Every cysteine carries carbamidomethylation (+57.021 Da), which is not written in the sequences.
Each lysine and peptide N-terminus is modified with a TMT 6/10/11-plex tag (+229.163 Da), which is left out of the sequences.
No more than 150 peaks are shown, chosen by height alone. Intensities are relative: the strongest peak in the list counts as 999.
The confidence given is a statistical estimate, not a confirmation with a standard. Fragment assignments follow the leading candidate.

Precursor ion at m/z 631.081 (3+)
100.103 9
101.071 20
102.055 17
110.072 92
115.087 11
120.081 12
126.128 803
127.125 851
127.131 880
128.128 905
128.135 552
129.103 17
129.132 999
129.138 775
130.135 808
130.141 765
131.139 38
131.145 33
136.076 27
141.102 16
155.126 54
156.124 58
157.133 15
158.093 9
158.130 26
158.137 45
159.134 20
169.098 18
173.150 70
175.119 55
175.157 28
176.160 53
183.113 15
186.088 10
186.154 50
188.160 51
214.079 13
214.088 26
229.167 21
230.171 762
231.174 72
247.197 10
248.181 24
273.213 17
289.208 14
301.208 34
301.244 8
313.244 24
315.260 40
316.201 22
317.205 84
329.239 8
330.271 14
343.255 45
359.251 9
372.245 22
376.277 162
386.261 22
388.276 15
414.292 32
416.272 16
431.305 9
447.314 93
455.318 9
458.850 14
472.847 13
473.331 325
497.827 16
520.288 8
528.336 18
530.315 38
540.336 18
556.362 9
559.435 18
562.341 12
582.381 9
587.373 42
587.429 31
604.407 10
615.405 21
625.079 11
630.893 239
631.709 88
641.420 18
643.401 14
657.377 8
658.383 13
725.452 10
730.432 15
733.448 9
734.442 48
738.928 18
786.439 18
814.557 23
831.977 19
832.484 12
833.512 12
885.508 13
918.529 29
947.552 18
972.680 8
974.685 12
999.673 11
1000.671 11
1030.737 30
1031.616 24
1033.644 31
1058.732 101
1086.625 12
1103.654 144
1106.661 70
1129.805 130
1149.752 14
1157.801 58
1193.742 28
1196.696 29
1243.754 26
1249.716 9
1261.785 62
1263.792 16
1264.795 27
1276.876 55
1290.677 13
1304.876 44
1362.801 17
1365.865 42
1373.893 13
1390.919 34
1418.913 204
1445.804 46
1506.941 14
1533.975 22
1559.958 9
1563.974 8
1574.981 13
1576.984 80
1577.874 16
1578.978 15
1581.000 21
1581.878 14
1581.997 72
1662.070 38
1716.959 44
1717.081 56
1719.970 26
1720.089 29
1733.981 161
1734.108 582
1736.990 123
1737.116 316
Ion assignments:
| m/z | ion |
|---|---|
| 376.28 | y1 +K |
| 473.33 | y2 +P |
| 587.37 | y3 +N |
| 734.44 | y4 +F |
| 833.51 | y5 +V |
| 947.55 | y6 +N |
| 587.43 | b1 +K |
| 472.85 | b2^2+ +K |
| 1058.73 | b3 +N |
| 1157.80 | b4 +V |
| 1304.88 | b5 +F |
| 1418.91 | b6 +N |
| 359.25 | y1-NH3 |
| 455.32 | y2-H2O |
| 559.44 | a1 |
| 1030.74 | a3 |
| 1129.81 | a4 |
| 1276.88 | a5 |
| 1390.92 | a6 |
| 625.08 | p-H2O^3+ |
| 120.08 | immonium F |
| 230.17 | whole tag |
| 126.13 | tag reporter |
| 127.13 | tag reporter |
| 127.13 | tag reporter |
| 128.13 | tag reporter |
| 128.14 | tag reporter |
| 129.13 | tag reporter |
| 129.14 | tag reporter |
| 130.14 | tag reporter |
| 130.14 | tag reporter |
| 131.14 | tag reporter |
| 131.15 | tag reporter |
| 231.17 | whole tag isotope |
Candidates:
1. KKNVFNPK | almost certain
Mods: only the fixed ones
From protein: SWI/SNF-related matrix-associated actin-dependent regulator of chromatin subfamily A containing DEAD/H box 1 (SMARCAD1, Q9H4L7)
Location: 345-352
Organism: Homo sapiens
Precursor neutral mass: 1890.221 Da
Stretches of unproven order: none

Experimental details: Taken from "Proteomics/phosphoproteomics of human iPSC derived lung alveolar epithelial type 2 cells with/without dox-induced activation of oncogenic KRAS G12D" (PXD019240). The sample was obtained from Homo sapiens. Conditions of this sample: strain: iPSC line with NKX2-1 GFP and SFTPC tdTomato reporters; material: iPSC-derived alveolar epithelial type 2 cells; genotype: doxycycline-inducible KRAS G12D in AAVS1; extract: whole proteome; tmt mix: doxycycline vs vehicle. Proteolysis was carried out with trypsin. Instrument of acquisition: Q Exactive HF-X. Charge deconvolution was applied to those fragments whose charge was readable.